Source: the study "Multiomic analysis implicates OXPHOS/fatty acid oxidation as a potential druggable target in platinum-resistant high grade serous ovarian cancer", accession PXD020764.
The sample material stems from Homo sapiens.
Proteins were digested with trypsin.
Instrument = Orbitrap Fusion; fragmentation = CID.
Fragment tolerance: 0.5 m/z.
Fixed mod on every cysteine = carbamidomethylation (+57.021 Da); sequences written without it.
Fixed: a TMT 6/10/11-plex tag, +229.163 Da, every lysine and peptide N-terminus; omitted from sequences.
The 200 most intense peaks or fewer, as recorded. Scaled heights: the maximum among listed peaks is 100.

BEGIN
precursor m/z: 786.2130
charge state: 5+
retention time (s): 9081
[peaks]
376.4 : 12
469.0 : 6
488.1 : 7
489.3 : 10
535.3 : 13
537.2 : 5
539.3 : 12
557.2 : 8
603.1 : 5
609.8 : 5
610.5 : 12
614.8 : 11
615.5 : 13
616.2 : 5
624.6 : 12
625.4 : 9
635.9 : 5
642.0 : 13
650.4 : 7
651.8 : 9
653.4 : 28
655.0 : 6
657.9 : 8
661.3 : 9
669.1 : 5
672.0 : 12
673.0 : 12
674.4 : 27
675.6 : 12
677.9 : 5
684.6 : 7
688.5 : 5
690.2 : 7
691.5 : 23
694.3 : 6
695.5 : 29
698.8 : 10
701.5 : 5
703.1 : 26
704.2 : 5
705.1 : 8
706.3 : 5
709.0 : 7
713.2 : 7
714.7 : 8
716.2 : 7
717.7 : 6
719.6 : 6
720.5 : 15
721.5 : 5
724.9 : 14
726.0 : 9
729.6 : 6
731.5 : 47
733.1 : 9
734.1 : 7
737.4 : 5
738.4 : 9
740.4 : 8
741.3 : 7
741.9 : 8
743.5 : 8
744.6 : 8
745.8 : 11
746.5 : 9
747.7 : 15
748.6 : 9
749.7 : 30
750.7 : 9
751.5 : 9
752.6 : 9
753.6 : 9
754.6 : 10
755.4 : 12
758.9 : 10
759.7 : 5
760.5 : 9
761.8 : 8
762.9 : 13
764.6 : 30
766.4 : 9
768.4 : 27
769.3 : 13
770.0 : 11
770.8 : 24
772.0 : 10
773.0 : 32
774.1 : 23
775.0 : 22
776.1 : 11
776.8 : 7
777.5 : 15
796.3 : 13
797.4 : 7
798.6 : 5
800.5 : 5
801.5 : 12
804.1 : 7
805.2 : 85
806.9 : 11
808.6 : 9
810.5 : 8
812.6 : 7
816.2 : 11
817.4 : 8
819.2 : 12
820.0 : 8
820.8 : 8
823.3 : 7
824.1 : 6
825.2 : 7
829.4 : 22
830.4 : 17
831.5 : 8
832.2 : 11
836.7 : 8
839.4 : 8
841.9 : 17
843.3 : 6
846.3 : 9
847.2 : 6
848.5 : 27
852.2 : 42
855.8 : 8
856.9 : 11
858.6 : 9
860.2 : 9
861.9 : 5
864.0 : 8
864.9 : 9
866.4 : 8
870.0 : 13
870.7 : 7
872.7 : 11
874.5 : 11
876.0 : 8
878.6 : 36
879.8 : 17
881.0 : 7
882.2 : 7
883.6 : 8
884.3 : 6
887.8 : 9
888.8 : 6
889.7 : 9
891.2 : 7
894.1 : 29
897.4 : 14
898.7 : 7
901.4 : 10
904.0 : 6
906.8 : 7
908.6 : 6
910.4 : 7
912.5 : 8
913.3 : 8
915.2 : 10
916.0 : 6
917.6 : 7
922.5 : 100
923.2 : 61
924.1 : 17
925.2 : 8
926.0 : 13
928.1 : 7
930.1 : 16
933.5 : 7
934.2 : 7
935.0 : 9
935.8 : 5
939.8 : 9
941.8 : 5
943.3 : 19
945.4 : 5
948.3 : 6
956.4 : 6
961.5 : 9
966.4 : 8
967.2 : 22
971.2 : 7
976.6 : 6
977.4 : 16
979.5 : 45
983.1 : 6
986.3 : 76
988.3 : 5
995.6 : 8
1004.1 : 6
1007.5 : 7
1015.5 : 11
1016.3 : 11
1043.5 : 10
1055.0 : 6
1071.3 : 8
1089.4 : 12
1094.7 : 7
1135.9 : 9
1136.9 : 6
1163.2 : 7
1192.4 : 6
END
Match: YRQENQEAVGGFFSQIGELYVVHHLWAYK (99%)
PTMs: only the fixed ones
Chemical formula: C178[13C]8H270N44[15N]2O48
Explained intensity: 15%
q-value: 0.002
Source protein: Protein NipSnap homolog 1 (NIPSNAP1, Q9BPW8)
Observed mass: 3926.029 Da
Order taken from the database: Y1-G11, S14-Q15, I16-E18, Y20-L25, W26-A27
Annotation:
* 376.4 = y1
* 539.3 = y2
* 731.5 = b11++
* 773.0 = y10++
* 796.3 = y4
* 797.4 = y4 13C
* 805.2 = b12++
* 878.6 = b13++
* 979.5 = y14++
* 986.3 = b15++
* 1135.9 = b18++